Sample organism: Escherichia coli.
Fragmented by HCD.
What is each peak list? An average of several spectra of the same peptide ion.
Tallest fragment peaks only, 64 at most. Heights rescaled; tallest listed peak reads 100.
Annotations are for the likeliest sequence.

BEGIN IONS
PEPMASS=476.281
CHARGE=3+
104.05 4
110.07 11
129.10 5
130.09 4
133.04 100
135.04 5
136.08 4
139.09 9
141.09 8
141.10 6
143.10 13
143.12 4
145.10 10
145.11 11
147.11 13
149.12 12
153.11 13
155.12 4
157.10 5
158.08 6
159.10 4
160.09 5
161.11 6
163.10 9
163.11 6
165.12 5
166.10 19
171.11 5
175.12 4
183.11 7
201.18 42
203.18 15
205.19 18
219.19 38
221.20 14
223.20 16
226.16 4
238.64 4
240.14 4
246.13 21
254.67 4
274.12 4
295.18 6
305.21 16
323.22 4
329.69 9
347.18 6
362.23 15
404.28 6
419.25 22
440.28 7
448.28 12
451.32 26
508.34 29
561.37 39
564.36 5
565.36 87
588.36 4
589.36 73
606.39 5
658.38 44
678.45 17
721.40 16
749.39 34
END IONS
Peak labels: imm C(cam) at 133.04, y1++ at 226.16, y2++ at 254.67, tag ion at 305.21, b1 at 362.23, b2 at 419.25, a3 at 448.28, y1 at 451.32, y2 at 508.34, a4 at 561.37, y3 at 565.36, b4 at 589.36, y4 at 678.45, a5 at 721.40, b5 at 749.39
Top candidate: (+304.21)-GGGLC(+57.02)LGGK(+304.21)
Chance of being right: 0.99
Mods: an iTRAQ 8-plex tag on the N-terminus, carbamidomethylation on C5 and an iTRAQ 8-plex tag on K9
Chemical formula: C47[13C]14H107N17[15N]2O17S
Calculated mass: 1425.8223 Da
Share of listed intensity explained: 50%
Bonds covered: 7 of 8
Protein match: Aconitate hydratase B (acnB, P36683)
Location: 269-277
Organism: Escherichia coli